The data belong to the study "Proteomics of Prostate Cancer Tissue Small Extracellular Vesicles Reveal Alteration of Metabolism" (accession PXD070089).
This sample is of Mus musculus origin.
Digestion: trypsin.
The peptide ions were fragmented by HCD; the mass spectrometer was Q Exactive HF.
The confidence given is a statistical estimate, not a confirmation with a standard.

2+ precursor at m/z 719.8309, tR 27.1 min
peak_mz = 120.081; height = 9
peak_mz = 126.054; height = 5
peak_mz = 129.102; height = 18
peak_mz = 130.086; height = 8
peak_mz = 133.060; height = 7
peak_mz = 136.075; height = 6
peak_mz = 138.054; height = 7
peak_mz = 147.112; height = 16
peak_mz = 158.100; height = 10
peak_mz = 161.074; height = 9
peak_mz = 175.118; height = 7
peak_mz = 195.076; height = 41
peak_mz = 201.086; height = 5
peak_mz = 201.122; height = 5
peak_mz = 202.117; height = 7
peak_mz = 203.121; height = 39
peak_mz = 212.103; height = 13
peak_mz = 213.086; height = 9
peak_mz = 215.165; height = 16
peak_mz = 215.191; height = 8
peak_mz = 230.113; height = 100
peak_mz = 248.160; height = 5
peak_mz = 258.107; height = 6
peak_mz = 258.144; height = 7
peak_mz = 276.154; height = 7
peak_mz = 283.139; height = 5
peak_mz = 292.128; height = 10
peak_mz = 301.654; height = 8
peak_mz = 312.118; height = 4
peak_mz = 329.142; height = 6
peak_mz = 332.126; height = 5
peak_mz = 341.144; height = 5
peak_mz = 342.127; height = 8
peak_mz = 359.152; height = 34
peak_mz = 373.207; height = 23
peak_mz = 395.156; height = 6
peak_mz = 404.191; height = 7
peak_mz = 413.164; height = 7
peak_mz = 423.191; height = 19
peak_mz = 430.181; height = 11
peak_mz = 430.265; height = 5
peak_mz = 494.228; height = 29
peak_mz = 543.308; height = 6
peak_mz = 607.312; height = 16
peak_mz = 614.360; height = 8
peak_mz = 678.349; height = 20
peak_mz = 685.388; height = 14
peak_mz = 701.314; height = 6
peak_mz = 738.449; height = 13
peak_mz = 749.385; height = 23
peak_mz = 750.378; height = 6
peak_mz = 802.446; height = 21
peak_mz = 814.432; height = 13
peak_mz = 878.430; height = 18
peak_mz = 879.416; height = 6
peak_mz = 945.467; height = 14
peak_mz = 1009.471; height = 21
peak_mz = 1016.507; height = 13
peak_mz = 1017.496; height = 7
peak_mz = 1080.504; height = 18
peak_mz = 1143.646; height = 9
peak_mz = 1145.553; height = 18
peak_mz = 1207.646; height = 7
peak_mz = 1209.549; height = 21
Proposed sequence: TQEAMEAALAM[Oxidation]EK - 99%
PTMs: oxidation on M11
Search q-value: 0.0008
Residues the ladder does not order: T1-Q2
Ions assigned: 129.10 y1-H2O, 130.09 y1-NH3, 147.11 y1, 201.09 internal EA, 202.12 a2, 212.10 b2-H2O, 213.09 b2-NH3, 230.11 b2, 258.11 internal QE, 258.14 y2-H2O, 276.15 y2, 332.13 internal EAM, 341.14 b3-H2O, 342.13 b3-NH3, 359.15 b3, 413.16 b4-NH3, 423.19 y3, 494.23 y4, 607.31 y5, 678.35 y6, 685.39 y7-CH4SO, 749.39 y7, 814.43 y8-CH4SO, 878.43 y8, 945.47 y9-CH4SO, 1009.47 y9, 1016.51 y10-CH4SO, 1080.50 y10, 1145.55 y11-CH4SO, 1209.55 y11